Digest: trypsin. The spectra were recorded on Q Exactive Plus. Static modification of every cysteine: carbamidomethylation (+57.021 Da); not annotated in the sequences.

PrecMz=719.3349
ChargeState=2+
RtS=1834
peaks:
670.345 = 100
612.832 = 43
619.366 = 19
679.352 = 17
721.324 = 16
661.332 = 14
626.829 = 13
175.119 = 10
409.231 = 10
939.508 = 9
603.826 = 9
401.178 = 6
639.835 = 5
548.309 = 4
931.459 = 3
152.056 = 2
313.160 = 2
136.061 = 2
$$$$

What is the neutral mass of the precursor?
First m/z − 1.00728, then × 2: 1436.655 Da.

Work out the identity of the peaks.
175.119 y1; 409.231 y3; 619.366 y5; 401.178 b3; 939.508 y9-H3PO4; 548.309 y10-H3PO4^2; 612.832 y11-H3PO4^2; 721.324 b7-H3PO4; 931.459 b9-H3PO4; 670.345 p-H3PO4^2

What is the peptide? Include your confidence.
DERPGPS(ph)PLPHR
ID confidence: confident, 99%

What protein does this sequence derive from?
U1 small nuclear ribonucleoprotein 70 kDa (SNRNP70, P08621), residues 220 to 231.

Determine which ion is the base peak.
The ion p-H3PO4^2 gives the peak at m/z 670.345; it corresponds to the whole peptide after loss of phosphoric acid.

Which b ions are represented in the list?
b3.

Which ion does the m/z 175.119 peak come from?
That peak, m/z 175.119, is y1: the last residue (R), charge 1+.